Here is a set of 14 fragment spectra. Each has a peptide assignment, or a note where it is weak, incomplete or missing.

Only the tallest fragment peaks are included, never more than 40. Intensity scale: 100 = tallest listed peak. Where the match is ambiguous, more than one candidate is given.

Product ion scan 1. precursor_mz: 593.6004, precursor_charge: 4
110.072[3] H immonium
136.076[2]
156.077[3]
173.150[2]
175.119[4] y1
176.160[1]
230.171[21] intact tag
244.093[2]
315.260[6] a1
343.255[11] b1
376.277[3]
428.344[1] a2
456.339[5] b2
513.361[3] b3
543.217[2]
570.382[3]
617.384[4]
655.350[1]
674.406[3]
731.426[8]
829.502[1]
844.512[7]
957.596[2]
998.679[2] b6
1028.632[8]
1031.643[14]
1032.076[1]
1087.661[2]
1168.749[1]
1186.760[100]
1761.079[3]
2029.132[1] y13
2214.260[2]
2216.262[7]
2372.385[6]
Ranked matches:
1) [TMT6plex]-IIGAGK[TMT6plex]PWHK[TMT6plex]NC[Carbamidomethyl]FR (prob. 90%)
Theoretical neutral mass: 2370.3715 Da
Order taken from the database: A4-K6, P7-F13

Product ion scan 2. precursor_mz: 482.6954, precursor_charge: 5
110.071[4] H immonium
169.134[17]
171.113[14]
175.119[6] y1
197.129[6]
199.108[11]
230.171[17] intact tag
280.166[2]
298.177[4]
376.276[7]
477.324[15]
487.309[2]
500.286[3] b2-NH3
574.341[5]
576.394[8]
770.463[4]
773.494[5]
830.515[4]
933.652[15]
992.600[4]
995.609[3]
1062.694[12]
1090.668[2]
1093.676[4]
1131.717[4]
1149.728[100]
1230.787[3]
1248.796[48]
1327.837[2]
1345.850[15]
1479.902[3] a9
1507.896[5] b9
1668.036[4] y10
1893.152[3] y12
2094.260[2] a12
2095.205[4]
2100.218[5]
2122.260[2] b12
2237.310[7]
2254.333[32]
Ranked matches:
1) [TMT6plex]-MRPQTLK[TMT6plex]GHQEK[TMT6plex]IR (prob. 90%)
Theoretical neutral mass: 2408.4407 Da
Order taken from the database: M1-R2, P3-Q4, T5-H9, Q10-K12

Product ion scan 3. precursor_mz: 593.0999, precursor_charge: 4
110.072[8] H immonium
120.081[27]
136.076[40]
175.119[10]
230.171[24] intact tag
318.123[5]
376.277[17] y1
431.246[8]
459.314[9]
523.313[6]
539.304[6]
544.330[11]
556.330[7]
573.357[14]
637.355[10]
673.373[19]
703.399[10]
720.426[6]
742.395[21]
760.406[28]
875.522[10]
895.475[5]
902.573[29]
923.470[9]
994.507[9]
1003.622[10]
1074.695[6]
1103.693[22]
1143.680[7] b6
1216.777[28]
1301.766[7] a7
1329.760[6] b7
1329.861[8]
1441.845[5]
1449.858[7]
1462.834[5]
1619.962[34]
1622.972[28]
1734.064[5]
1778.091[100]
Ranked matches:
1) [TMT6plex]-VVEK[TMT6plex]DNWIHITEAK[TMT6plex] (prob. 60%)
2) other (prob. 40%)

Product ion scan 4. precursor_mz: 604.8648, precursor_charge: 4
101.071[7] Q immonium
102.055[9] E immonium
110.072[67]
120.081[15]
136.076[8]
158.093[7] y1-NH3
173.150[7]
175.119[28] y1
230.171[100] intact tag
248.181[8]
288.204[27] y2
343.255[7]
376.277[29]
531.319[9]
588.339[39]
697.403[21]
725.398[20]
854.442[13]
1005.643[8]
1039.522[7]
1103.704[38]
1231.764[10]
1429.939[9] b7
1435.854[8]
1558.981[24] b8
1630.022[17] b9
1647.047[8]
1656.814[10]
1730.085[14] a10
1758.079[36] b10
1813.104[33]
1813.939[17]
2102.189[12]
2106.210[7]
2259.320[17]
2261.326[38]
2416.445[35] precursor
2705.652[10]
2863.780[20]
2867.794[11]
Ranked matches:
1) [TMT6plex]-K[TMT6plex]AETK[TMT6plex]LAEAQIEELR (prob. 90%)
Theoretical neutral mass: 2415.4306 Da
Order taken from the database: K1-A7, I11-E13

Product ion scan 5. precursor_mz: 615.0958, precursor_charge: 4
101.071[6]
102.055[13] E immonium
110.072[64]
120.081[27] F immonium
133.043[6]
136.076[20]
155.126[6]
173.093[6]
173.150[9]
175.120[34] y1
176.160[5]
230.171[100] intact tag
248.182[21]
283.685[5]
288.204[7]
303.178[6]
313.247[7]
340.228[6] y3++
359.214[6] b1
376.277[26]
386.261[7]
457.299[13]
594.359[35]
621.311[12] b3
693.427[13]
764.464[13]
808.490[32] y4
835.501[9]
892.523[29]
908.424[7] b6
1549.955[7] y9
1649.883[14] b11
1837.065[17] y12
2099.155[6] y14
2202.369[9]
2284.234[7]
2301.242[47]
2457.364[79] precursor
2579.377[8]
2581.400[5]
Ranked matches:
1) [TMT6plex]-EFDGTEVLK[TMT6plex]GDEFK[TMT6plex]R (prob. 90%)
Theoretical neutral mass: 2456.3520 Da
Order taken from the database: F2-D3, G4-E6, V7-D11, F13-K14

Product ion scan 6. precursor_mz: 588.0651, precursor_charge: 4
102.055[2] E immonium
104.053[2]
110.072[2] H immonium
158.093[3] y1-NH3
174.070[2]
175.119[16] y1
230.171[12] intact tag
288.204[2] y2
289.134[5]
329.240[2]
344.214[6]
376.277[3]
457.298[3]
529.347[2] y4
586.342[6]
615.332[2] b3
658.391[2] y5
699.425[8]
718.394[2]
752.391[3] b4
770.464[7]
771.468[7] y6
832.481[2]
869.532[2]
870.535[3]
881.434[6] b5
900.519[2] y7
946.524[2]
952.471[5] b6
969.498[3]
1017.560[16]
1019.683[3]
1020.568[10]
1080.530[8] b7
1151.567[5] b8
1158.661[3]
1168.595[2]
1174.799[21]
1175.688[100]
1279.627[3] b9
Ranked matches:
1) [TMT6plex]-QEQHEAQAQVAELELQLR (prob. 99%)
Theoretical neutral mass: 2348.2287 Da
Order taken from the database: Q1-Q3, V10-A11, L15-Q16

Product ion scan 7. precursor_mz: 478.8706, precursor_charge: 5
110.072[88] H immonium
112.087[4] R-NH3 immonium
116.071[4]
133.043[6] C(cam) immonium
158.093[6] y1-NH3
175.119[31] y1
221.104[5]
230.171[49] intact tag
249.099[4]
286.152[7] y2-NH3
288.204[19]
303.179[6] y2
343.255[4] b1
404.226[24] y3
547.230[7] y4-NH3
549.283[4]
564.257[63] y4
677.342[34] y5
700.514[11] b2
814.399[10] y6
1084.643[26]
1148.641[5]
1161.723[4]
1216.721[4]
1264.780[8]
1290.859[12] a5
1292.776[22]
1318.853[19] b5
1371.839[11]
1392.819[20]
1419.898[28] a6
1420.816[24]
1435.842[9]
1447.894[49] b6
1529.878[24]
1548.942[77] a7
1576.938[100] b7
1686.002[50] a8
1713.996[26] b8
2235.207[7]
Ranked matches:
1) [TMT6plex]-LK[TMT6plex]C[Carbamidomethyl]TK[TMT6plex]EEHLC[Carbamidomethyl]TQR (prob. 99%)
Theoretical neutral mass: 2389.3179 Da
Order taken from the database: C3-K5

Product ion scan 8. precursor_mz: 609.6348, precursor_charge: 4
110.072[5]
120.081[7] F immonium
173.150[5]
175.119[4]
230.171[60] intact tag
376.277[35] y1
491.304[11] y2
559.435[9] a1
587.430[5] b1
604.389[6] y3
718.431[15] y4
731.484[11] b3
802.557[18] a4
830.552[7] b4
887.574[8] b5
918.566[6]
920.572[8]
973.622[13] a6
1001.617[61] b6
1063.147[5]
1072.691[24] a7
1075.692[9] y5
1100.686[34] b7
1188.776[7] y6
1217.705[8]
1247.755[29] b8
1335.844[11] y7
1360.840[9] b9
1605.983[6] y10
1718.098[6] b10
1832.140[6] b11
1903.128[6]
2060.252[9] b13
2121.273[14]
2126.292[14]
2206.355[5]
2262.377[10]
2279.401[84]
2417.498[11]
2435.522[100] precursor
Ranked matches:
1) [TMT6plex]-K[TMT6plex]SGVGNVFIK[TMT6plex]NLDK[TMT6plex] (prob. 99%)
Theoretical neutral mass: 2434.5083 Da
Order taken from the database: S2-G3

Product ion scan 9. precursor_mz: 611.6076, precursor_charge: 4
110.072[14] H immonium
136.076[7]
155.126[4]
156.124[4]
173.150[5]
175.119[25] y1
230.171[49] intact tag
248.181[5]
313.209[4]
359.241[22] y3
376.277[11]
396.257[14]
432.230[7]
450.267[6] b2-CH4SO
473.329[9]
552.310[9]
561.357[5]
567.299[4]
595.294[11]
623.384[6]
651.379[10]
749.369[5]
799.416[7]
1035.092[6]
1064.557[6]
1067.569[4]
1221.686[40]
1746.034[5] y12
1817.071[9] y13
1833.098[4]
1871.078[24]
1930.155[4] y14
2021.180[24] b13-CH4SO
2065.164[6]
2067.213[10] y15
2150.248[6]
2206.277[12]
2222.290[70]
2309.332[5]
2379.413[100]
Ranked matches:
1) [TMT6plex]-M[Oxidation]HLAGK[TMT6plex]TEQAK[TMT6plex]ADLAR (prob. 90%)
Theoretical neutral mass: 2442.3985 Da
Order taken from the database: G5-D13, L14-A15

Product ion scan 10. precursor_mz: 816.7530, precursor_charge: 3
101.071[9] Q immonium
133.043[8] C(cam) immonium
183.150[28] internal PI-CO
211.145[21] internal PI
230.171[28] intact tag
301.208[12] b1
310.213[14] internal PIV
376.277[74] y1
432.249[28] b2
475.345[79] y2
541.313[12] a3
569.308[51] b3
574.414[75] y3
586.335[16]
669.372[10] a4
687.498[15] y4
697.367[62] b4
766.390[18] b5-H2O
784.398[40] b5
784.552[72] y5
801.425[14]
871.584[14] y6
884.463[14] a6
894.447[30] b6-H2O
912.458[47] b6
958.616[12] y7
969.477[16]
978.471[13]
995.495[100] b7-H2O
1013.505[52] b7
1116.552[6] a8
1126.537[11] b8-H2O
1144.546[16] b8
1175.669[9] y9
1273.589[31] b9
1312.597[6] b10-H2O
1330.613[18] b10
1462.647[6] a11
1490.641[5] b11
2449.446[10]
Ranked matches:
1) [TMT6plex]-AMHQSQTMEGC[Carbamidomethyl]SSPIVVK[TMT6plex] (prob. 99%)
Theoretical neutral mass: 2447.2377 Da
Order taken from the database: none

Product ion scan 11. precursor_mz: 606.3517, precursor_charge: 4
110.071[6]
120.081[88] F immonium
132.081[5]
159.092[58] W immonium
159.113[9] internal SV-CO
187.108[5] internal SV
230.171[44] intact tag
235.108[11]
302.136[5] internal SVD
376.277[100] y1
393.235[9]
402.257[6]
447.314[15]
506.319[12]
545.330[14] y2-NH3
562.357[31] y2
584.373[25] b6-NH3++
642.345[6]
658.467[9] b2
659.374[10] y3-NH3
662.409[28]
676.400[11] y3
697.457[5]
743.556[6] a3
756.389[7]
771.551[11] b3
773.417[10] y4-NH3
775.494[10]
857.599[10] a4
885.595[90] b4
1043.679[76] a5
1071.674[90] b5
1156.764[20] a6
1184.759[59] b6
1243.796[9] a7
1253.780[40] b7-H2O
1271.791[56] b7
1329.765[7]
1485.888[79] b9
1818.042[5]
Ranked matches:
1) [TMT6plex]-AK[TMT6plex]LNWLSVDFNNWK[TMT6plex] (prob. 99%)
Theoretical neutral mass: 2421.3777 Da
Order taken from the database: A1-K2, V8-D9, F10-N11

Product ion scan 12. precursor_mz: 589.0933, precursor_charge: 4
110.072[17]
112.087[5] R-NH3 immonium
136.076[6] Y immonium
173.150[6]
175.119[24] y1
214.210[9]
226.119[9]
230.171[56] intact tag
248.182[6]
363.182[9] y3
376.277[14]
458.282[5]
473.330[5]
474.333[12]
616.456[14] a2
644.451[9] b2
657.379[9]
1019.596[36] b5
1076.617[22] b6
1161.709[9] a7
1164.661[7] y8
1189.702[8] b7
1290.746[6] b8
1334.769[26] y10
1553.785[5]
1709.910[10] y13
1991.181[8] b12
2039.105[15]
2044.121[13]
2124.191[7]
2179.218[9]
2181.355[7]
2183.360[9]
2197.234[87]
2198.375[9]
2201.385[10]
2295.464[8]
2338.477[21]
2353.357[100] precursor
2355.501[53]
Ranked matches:
1) [TMT6plex]-GK[TMT6plex]PYDGITTIK[TMT6plex]EMGR (prob. 99%)
Theoretical neutral mass: 2352.3444 Da
Order taken from the database: G1-K2, P3-D5, T9-E12, M13-G14

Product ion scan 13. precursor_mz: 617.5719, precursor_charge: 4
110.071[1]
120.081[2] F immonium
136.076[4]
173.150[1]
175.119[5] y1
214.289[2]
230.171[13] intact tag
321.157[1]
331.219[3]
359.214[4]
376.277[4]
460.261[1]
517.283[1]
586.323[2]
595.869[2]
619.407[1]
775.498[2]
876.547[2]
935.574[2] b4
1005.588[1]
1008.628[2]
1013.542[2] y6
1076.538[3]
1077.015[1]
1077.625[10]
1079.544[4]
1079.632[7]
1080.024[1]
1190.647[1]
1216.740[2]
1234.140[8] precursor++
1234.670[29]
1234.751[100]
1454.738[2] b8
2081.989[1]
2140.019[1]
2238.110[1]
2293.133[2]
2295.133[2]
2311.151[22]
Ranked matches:
1) [TMT6plex]-SNFK[TMT6plex]TC[Carbamidomethyl]EESSFC[Carbamidomethyl]K[TMT6plex]R (prob. 60%)
2) other (prob. 40%)

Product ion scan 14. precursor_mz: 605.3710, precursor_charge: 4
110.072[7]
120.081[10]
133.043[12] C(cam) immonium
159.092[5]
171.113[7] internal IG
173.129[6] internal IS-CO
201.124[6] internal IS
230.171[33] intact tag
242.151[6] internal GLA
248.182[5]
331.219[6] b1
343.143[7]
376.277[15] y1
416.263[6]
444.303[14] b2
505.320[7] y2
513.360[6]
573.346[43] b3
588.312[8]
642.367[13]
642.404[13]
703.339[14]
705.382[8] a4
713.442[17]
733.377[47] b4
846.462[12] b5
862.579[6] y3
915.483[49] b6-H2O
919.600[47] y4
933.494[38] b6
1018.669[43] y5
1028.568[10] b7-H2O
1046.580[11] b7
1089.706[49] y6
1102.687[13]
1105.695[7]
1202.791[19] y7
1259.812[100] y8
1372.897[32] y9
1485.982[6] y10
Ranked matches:
1) [TMT6plex]-TIEC[Carbamidomethyl]ISLIGLAVGK[TMT6plex]EK[TMT6plex] (prob. 99%)
Theoretical neutral mass: 2417.4536 Da
Order taken from the database: none

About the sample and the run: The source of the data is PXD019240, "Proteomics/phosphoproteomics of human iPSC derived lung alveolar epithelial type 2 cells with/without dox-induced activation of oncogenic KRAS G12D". The origin of the sample is Homo sapiens. Enzymatic digestion was performed using trypsin. These spectra were measured on Q Exactive HF-X. Charge deconvolution was applied to those fragments whose charge was readable.